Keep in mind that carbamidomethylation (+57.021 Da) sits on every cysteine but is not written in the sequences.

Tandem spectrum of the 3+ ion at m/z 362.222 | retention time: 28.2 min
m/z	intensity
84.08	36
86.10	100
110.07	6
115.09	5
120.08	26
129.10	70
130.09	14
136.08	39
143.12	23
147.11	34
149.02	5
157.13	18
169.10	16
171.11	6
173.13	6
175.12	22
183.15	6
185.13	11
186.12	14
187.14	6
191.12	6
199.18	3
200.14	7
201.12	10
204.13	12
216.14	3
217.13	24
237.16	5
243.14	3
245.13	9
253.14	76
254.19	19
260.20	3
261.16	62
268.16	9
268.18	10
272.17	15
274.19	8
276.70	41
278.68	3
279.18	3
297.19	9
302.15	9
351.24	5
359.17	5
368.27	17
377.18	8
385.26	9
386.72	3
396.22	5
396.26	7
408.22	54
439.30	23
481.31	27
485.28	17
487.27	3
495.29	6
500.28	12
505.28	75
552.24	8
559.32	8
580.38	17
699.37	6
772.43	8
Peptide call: LAKPAVPFGGK
Estimated probability: 0.99
Modified residues: none
Molecular formula: C52H85N13O12
Share of listed intensity explained: 68%
Bond coverage: 8 of 10
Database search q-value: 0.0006
Observed mass: 1083.644 Da
Order not fixed by the main ion series: L1-A2, P4-A5
Identified fragments:
mz,ion
147.11,y1
204.13,y2
261.16,y3
408.22,y4
505.28,y5
253.14,y5++
772.43,y8
386.72,y8++
185.13,b2
481.31,b5
580.38,b6
129.10,y1-H2O
130.09,y1-NH3
186.12,y2-H2O
243.14,y3-H2O
157.13,a2
143.12,int(AV-CO)
169.10,int(PA)
171.11,int(AV)
200.14,int(AK)
217.13,int(PF-CO)
245.13,int(PF)
297.19,int(AKP)
302.15,int(PFG)
359.17,int(PFGG)
396.26,int(KPAV)
84.08,imm. K-NH3
86.10,imm. L/I
120.08,imm. F

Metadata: Cleavage enzyme: trypsin.